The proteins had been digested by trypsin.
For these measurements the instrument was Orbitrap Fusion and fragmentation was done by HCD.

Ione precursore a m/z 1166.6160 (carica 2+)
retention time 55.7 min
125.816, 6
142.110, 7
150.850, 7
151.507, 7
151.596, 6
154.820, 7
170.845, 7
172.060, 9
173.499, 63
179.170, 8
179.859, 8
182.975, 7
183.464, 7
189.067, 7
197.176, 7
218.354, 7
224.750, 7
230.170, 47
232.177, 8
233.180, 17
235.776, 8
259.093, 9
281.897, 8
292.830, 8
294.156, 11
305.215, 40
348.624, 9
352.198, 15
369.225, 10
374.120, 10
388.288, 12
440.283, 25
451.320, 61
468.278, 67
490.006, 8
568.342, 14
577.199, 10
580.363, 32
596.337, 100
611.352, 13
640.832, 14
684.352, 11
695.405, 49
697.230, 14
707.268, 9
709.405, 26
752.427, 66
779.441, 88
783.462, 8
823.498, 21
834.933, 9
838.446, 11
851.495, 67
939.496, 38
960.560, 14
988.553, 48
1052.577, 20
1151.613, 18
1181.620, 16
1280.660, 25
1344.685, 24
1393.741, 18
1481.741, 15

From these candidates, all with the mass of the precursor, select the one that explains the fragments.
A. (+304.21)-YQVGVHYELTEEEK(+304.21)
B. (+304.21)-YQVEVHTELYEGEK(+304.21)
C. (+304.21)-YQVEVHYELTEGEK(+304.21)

A, that is, (+304.21)-YQVGVHYELTEEEK(+304.21).

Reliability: secure, 99%
Fragment assignments:
m/z 259.093: internal EE
m/z 294.156: internal GVH
m/z 305.215: cleaved tag
m/z 440.283: a1
m/z 451.320: y1
m/z 468.278: b1
m/z 568.342: a2
m/z 580.363: y2
m/z 596.337: b2
m/z 640.832: b8 2+
m/z 695.405: b3
m/z 709.405: y3
m/z 752.427: b4
m/z 823.498: a5
m/z 838.446: y4
m/z 851.495: b5
m/z 939.496: y5
m/z 960.560: a6
m/z 988.553: b6
m/z 1052.577: y6
m/z 1151.613: b7
m/z 1181.620: y7
m/z 1280.660: b8
m/z 1344.685: y8
m/z 1393.741: b9
m/z 1481.741: y9